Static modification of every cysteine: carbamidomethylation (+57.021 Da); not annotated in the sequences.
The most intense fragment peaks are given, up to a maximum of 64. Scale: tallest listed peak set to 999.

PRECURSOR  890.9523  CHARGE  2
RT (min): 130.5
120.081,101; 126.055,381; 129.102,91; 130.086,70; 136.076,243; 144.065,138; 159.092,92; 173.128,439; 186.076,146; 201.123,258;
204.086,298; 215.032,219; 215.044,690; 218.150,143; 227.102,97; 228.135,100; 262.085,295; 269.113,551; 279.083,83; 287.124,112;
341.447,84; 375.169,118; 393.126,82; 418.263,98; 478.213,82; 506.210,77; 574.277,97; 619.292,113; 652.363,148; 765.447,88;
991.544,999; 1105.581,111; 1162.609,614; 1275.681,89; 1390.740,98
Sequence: IMM[+15.9949]NLGNPELSFSLAK (0.75); alternatively IM[+15.9949]MNLGNPELSFSLAK (0.20)
Peak annotations (first sequence):
120.081,101 imm(F); 126.055,381 ?; 129.102,91 y1-H2O; 130.086,70 y1-NH3; 136.076,243 ?; 144.065,138 ?; 159.092,92 ?; 173.128,439 ?; 186.076,146 ?; 201.123,258 y2-NH3;
204.086,298 ?; 215.032,219 ?; 215.044,690 ?; 218.150,143 y2; 227.102,97 ?; 228.135,100 ?; 262.085,295 ?; 269.113,551 ?; 279.083,83 ?; 287.124,112 ?;
341.447,84 ?; 375.169,118 int(M[+15.9949]NL); 393.126,82 int(MM[+15.9949]N); 418.263,98 y4; 478.213,82 a4; 506.210,77 b4; 574.277,97 ?; 619.292,113 b5; 652.363,148 y6; 765.447,88 y7;
991.544,999 y9; 1105.581,111 y10; 1162.609,614 y11; 1275.681,89 y12; 1390.740,98 ?

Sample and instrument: Sample organism: Nautilia sp. PV-1. Experimental condition: strain: PV-1; material: cells; genome: NZ_CP026530. Proteolytic enzyme: trypsin. The instrument in this experiment was Q Exactive HF.